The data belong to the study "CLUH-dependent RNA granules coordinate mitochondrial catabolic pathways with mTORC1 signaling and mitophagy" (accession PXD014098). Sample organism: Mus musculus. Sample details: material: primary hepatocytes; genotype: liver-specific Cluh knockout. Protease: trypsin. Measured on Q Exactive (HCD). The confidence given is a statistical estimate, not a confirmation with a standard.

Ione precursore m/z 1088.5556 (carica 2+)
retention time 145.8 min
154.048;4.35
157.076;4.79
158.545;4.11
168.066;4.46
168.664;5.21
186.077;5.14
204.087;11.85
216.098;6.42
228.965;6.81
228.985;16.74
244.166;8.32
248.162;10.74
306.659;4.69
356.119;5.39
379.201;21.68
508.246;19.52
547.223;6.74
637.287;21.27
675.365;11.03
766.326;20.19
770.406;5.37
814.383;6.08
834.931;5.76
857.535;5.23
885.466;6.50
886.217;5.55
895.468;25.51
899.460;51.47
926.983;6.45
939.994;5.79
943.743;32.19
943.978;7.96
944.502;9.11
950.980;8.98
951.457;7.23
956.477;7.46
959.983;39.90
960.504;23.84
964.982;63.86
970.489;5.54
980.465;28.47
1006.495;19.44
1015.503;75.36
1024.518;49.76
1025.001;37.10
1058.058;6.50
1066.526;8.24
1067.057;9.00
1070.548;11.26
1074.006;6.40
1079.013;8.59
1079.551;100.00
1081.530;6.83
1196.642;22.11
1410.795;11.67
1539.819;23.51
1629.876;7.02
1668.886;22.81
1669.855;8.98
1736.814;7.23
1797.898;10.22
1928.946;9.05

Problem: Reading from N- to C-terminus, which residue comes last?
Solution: Lysine [K].

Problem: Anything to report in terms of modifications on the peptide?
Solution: Yes, list carbamidomethylation on C4.

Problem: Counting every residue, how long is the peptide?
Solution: Residues: 18.

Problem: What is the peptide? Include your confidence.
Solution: KEEC[+57.0215]PAVRLITLEEEMTK, 99%

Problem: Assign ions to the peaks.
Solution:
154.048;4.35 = n/a
157.076;4.79 = n/a
158.545;4.11 = n/a
168.066;4.46 = n/a
168.664;5.21 = n/a
186.077;5.14 = n/a
204.087;11.85 = n/a
216.098;6.42 = n/a
228.965;6.81 = n/a
228.985;16.74 = n/a
244.166;8.32 = n/a
248.162;10.74 = y2
306.659;4.69 = n/a
356.119;5.39 = n/a
379.201;21.68 = y3
508.246;19.52 = y4
547.223;6.74 = b4
637.287;21.27 = y5
675.365;11.03 = n/a
766.326;20.19 = y6
770.406;5.37 = b13^2+
814.383;6.08 = b7
834.931;5.76 = b14^2+
857.535;5.23 = n/a
885.466;6.50 = n/a
886.217;5.55 = n/a
895.468;25.51 = y15^2+
899.460;51.47 = b15^2+
926.983;6.45 = n/a
939.994;5.79 = n/a
943.743;32.19 = n/a
943.978;7.96 = n/a
944.502;9.11 = n/a
950.980;8.98 = y16-H2O^2+
951.457;7.23 = y16-NH3^2+
956.477;7.46 = b16-NH3^2+
959.983;39.90 = y16^2+
960.504;23.84 = n/a
964.982;63.86 = b16^2+
970.489;5.54 = b8
980.465;28.47 = y8
1006.495;19.44 = b17-H2O^2+
1015.503;75.36 = b17^2+
1024.518;49.76 = y17^2+
1025.001;37.10 = n/a
1058.058;6.50 = n/a
1066.526;8.24 = b9-NH3
1067.057;9.00 = n/a
1070.548;11.26 = n/a
1074.006;6.40 = n/a
1079.013;8.59 = n/a
1079.551;100.00 = prec-H2O^2+
1081.530;6.83 = n/a
1196.642;22.11 = b10
1410.795;11.67 = b12
1539.819;23.51 = b13
1629.876;7.02 = y14
1668.886;22.81 = b14
1669.855;8.98 = n/a
1736.814;7.23 = n/a
1797.898;10.22 = b15
1928.946;9.05 = b16